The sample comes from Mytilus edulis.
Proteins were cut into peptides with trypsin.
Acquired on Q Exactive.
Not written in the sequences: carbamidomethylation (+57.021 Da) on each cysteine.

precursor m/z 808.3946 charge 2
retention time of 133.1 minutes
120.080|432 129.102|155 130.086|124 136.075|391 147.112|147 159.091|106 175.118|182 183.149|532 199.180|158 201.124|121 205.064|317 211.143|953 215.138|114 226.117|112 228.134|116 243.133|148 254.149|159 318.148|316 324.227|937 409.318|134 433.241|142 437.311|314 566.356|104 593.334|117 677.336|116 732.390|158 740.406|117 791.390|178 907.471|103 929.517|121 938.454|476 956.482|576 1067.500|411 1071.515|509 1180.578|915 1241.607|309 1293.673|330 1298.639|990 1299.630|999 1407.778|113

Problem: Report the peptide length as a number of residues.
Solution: It contains 15 residues.

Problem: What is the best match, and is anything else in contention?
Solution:
1) M(+15.99)GIGGLDSEFSAIFR | 0.99

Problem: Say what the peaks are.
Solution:
- 175.118: y1
- 593.334: y5
- 740.406: y6
- 956.482: y8
- 1071.515: y9
- 1241.607: y11
- 1298.639: y12
- 205.064: b2
- 318.148: b3
- 254.149: b3-CH4SO
- 228.134: int. GIG
- 120.080: Imm-F
Looks chimeric with: LPLIIEFTQESAQK/2 at m/z 808.95, with y1 147.112, b2 211.143, b3 324.227, y4 433.241, b4 437.311, y7 791.390, y8 938.454, y9 1067.500, y10 1180.578, y11 1293.673